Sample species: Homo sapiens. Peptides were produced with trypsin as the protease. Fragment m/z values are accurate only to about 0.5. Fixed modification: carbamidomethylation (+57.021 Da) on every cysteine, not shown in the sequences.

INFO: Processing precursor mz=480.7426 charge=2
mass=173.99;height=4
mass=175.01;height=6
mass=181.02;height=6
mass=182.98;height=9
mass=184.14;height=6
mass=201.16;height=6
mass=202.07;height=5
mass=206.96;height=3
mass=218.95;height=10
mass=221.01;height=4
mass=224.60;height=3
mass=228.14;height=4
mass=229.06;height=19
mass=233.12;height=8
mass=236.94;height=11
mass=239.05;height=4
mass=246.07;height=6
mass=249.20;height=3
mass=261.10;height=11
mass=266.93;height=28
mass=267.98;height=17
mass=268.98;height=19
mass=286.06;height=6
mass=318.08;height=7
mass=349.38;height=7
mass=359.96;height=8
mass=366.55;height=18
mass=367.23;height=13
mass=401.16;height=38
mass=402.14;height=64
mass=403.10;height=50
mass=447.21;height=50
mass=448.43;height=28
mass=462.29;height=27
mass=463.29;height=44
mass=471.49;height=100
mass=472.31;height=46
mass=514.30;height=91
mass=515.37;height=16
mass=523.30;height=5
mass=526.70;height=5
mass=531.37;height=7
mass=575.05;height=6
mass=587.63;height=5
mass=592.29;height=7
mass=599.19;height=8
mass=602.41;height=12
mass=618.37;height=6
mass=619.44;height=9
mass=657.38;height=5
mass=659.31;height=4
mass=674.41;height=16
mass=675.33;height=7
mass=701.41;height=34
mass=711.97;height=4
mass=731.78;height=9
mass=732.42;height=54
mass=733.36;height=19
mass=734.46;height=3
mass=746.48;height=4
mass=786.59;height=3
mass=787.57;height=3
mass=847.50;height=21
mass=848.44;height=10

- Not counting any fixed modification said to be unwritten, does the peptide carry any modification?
  Yes, modified as follows: dioxidation on W3.

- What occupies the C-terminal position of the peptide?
  R (arginine).

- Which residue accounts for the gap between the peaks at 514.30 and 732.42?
  The two peaks differ by 218.12; this matches tryptophan (W) with dioxidation, residue mass 218.07.

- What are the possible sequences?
  LDW(diox)PIER
Assignment confidence: 90%

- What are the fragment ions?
  y1 175.01, y4 514.30, y5 732.42, y6 847.50, b2 229.06, b3 447.21, b5 657.38, a2 201.16, parent-H2O^2 471.49, y4 isotope 515.37, y5 isotope 733.36, y6 isotope 848.44

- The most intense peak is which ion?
  Identity of m/z 471.49: parent-H2O^2 - the whole peptide after loss of water.

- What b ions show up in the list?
  b2, b3 and b5.